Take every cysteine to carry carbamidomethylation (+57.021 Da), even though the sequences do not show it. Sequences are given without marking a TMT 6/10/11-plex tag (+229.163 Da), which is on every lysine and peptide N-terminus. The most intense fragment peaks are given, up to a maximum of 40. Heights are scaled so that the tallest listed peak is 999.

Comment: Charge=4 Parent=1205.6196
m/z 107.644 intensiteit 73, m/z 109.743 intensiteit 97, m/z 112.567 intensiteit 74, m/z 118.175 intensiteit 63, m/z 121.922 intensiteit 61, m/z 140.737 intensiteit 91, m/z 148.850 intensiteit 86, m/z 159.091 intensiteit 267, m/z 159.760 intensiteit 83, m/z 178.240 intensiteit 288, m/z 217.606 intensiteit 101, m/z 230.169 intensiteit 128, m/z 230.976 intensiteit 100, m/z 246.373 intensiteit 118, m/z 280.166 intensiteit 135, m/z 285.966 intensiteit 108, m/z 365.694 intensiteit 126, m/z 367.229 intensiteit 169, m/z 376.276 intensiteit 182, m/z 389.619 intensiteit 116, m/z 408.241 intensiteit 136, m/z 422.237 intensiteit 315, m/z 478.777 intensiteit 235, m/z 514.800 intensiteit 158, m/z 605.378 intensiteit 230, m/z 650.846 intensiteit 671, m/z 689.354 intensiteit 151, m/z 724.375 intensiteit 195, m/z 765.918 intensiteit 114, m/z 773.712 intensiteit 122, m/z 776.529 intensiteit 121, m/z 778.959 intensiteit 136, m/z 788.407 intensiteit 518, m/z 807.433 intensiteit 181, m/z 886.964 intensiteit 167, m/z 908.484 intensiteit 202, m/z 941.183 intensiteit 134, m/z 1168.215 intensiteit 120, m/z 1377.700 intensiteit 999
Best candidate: HPHELLASADFQPVPSIIGVNNDEYGWLIPSGLDTSDTQK (fairly high)
PTMs: only the fixed ones
Formula: C211[13C]8H334N52[15N]2O68
Theoretical neutral mass: 4818.4547 Da
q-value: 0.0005
Species: Felis catus
Residues whose order the peaks leave open: P2-E4, A7-D10, P13-I29, P30-D34, S36-D37, T38-Q39
Matched peaks: 376.276 = y1, 605.378 = y3, 807.433 = y5, 908.484 = y6, 1377.700 = y11, 689.354 = y11(2+), 367.229 = b1, 365.694 = b4(2+), 422.237 = b5(2+), 478.777 = b6(2+), 650.846 = b10(2+), 724.375 = b11(2+), 788.407 = b12(2+), 886.964 = y14-NH3(2+), 159.091 = imm(W), 230.169 = intact tag

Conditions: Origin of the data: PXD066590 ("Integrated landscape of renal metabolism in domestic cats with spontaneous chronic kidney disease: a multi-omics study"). The sample was obtained from Felis catus. Sample conditions: material: kidney cortex. Proteins were subjected to digestion with trypsin. Instrument | Orbitrap Fusion Lumos.